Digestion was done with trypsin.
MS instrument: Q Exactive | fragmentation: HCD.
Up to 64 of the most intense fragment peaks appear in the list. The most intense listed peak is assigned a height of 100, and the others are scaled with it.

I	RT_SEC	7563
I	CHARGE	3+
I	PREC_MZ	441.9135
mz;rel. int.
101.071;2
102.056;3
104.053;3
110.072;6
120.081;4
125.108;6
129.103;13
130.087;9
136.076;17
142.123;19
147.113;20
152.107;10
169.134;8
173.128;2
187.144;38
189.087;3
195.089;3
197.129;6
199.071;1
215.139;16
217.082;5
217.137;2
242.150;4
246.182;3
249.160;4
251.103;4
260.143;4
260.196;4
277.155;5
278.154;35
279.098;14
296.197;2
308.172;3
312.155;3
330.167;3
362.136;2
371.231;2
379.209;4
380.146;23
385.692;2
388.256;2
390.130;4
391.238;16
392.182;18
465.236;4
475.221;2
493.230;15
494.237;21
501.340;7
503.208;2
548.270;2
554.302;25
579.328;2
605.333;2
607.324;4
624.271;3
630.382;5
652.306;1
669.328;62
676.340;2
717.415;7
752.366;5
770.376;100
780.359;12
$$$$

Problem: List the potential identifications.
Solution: HGLADLSELQLK [0.99]

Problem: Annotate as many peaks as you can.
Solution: y1 (147.113) | y2 (260.196) | y3 (388.256) | y4 (501.340) | y5 (630.382) | y6 (717.415) | b2 (195.089) | b3 (308.172) | b4 (379.209) | b5 (494.237) | b6 (607.324) | y1-H2O (129.103) | y1-NH3 (130.087) | y3-NH3 (371.231) | b7-H2O (676.340) | a6 (579.328) | immonium Q (101.071) | immonium E (102.056) | immonium H (110.072)

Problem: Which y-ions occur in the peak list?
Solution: y1, y2, y3, y4, y5 and y6.

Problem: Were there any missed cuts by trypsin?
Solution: No, none.

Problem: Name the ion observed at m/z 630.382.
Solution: m/z 630.382 is due to y5, that is, the last 5 residues (ELQLK), charge 1+.